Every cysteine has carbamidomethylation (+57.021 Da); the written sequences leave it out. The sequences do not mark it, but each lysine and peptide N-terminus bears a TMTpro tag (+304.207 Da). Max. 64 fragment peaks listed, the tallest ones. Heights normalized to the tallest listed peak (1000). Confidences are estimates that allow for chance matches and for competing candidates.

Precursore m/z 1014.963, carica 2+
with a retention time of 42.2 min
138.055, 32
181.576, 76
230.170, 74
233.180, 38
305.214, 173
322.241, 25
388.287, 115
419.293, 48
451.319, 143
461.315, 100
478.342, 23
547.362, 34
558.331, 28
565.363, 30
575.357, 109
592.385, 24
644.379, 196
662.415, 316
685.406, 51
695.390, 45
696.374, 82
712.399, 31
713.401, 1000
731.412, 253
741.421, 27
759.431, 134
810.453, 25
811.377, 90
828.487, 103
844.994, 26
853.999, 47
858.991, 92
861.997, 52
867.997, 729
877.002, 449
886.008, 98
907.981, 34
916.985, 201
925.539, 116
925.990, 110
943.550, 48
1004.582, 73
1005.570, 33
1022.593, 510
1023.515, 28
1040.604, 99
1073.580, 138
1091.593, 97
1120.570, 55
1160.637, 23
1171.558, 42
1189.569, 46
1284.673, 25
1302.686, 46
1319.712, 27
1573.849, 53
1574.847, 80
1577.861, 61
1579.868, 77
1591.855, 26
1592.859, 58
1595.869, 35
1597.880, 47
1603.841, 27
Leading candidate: RNS(ph)S(ph)PPPS(ph)PNK, very strong, 99%
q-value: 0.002
Protein's organism: Mus musculus
Observed mass: 2027.911 Da
Labelled peaks: 1022.59 is y7-H3PO4 | 662.42 is y3 | 644.38 is b3-H3PO4 | 305.21 is whole tag | 451.32 is y1 | 925.54 is y6-H3PO4 | 575.36 is b2 | 828.49 is y5-H3PO4 | 461.32 is b1 | 811.38 is b4-H3PO4 | 1120.57 is y7 | 547.36 is a2 | 565.36 is y2 | 1023.52 is y6 | 558.33 is b2-NH3

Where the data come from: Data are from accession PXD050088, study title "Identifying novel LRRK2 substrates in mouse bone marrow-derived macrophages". This sample is of Mus musculus origin. Cells lysed in urea buffer, reduced, alkylated, digested with LysC and trypsin, TMTpro 16-plex labelled and pooled. Phosphopeptides enriched by sequential metal oxide affinity chromatography (SMOAC), basic reversed-phase fractionated, analysed on an Orbitrap Eclipse with HCD MS2 or SPS MS3. Recorded for this sample: material: bone marrow-derived macrophages. Digest: trypsin. Acquisition: HCD on Orbitrap Eclipse.